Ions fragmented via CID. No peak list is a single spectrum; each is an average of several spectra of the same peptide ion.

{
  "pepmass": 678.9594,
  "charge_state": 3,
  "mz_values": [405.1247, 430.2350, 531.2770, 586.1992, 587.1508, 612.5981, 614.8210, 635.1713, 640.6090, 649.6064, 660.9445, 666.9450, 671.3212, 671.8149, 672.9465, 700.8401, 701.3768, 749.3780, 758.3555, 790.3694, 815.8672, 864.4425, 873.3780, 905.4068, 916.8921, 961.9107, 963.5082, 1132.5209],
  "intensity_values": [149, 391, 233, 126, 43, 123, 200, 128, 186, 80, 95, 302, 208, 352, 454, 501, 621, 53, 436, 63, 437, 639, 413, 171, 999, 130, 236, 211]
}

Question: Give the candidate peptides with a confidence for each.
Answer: N(+0.98)SSDDDGDQHVYGLTPASR - 0.99

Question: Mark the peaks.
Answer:
| m/z | ion |
|---|---|
| 405.12 | b4+ |
| 430.24 | y4+ |
| 531.28 | y5+ |
| 586.20 | b11++ |
| 614.82 | y11++ |
| 635.17 | b6+ |
| 640.61 | y18+++ |
| 672.95 | precursor-H2O+++ |
| 700.84 | y13++ |
| 701.38 | y7+ |
| 758.36 | y14++ |
| 815.87 | y15++ |
| 864.44 | y8+ |
| 873.38 | y16++ |
| 916.89 | y17++ |
| 963.51 | y9+ |